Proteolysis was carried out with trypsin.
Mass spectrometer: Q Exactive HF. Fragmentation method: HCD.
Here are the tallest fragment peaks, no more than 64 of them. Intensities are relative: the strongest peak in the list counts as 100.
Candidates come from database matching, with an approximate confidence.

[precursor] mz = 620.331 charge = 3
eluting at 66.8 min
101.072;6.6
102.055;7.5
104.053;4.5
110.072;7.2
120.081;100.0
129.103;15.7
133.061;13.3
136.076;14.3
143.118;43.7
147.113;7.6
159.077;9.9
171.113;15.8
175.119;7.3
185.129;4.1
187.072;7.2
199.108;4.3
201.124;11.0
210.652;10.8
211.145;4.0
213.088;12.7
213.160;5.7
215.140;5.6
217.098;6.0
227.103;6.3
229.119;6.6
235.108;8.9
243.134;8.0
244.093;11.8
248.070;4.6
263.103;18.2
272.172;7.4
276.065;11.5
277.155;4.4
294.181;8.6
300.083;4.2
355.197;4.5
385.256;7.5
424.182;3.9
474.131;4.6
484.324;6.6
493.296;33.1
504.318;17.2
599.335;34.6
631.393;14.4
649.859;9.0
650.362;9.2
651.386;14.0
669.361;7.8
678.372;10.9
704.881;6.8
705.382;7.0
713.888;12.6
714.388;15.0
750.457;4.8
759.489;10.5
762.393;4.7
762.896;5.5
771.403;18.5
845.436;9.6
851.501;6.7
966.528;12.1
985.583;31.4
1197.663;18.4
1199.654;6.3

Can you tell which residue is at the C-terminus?
Arginine, symbol R.

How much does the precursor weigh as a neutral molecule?
The value is 1857.971 Da, the product of (m/z − 1.00728) and 3.

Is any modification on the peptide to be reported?
Modifications to report: none.

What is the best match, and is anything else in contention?
1. GLFDAGTPDPEKFVLPR (confidence 99%)

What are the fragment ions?
imm. E = 102.06, imm. F = 120.08, a2 = 143.12, int GT = 159.08, b2 = 171.11, y1 = 175.12, int DA = 187.07, int TP = 199.11, int LP = 211.15, int PD = 213.09, int VL = 213.16, int PE = 227.10, int FD-CO = 235.11, int DAG = 244.09, int FD = 263.10, y2 = 272.17, int PEK = 355.20, y3 = 385.26, y4 = 484.32, y8 2+ = 493.30, y10 2+ = 599.34, y5 = 631.39, y11 2+ = 649.86, y11 2+ M+1 = 650.36, y12-H2O 2+ = 669.36, y12 2+ = 678.37, y13-H2O 2+ = 704.88, y13-NH3 2+ = 705.38, y13 2+ = 713.89, y13 2+ M+1 = 714.39, y6 = 759.49, y14-H2O 2+ = 762.39, y14-NH3 2+ = 762.90, y14 2+ = 771.40, y8 = 985.58, y10 = 1197.66

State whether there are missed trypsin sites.
1 left uncut: after K12.

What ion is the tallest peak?
The ion observed at m/z 120.081 is imm. F. It represents the immonium ion of phenylalanine.